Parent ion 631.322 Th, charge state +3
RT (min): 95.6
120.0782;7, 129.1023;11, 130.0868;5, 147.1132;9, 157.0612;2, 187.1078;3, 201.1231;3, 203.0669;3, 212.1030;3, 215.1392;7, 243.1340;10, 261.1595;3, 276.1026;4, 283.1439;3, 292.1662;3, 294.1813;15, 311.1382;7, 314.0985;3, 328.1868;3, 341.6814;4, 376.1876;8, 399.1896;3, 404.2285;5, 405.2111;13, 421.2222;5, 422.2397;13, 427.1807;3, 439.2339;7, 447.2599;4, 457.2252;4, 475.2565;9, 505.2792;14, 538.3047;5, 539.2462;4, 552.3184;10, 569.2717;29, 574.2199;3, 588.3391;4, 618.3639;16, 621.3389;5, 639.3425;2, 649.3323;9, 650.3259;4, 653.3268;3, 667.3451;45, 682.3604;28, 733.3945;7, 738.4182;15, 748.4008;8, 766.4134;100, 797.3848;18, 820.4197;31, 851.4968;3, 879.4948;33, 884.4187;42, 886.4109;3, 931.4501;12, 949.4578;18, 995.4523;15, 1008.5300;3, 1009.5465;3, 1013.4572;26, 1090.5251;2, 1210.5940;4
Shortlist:
* KYFLDVLESDLM[Oxidation]QFK (99%)
Chemical formula: C88H134N18O26S | Monoisotopic mass: 1890.9437 Da | Share of listed intensity explained: 89% | Bond coverage: 13 of 14 | Protein: Merozoite surface protein 1 (MSP1, Q8I0U8) | Protein positions: 1385-1399 | Taxon: Plasmodium falciparum | Observed mass: 1890.944 Da | Order not shown by the fragments: K1-Y2
Peak assignments:
immonium F: 120.08
y1-H2O: 129.10
y1-NH3: 130.09
y1: 147.11
int. SD: 203.07
int. LE-CO: 215.14
int. LE: 243.13
int. FL: 261.16
int. M[Oxidation]Q: 276.10
int. YF-CO: 283.14
b2: 292.17
y2: 294.18
int. YF: 311.14
int. LDV: 328.19
y5^2: 341.68
int. FLD: 376.19
y3-H2O: 404.23
y3-NH3: 405.21
b3-H2O: 421.22
y3: 422.24
b3: 439.23
int. FLDV: 475.26
y4-CH4SO: 505.28
int. YFLD: 539.25
b4: 552.32
y4: 569.27
y5-CH4SO: 618.36
b5-H2O: 649.33
b5-NH3: 650.33
b5: 667.35
y5: 682.36
a6: 738.42
b6-H2O: 748.40
b6: 766.41
y6: 797.38
y7-CH4SO: 820.42
a7: 851.50
b7: 879.49
y7: 884.42
y8-CH4SO: 949.46
y8-H2O: 995.45
b8: 1008.53
y8: 1013.46
b10: 1210.59

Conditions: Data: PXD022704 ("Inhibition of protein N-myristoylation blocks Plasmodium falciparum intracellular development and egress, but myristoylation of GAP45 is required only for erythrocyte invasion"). Sample source (organism): Plasmodium falciparum 3D7. Conditions of this sample: strain: 3D7; material: schizont-stage parasites (saponin-lysed infected erythrocytes); treatment: vehicle (DMSO); time: 11 hours labelling, 34 to 45 hours post-invasion; medium: RPMI 1640 with Albumax II; extract: YnMyr-labelled proteins, neutravidin enriched. The proteins had been digested by trypsin. Acquired on Q Exactive.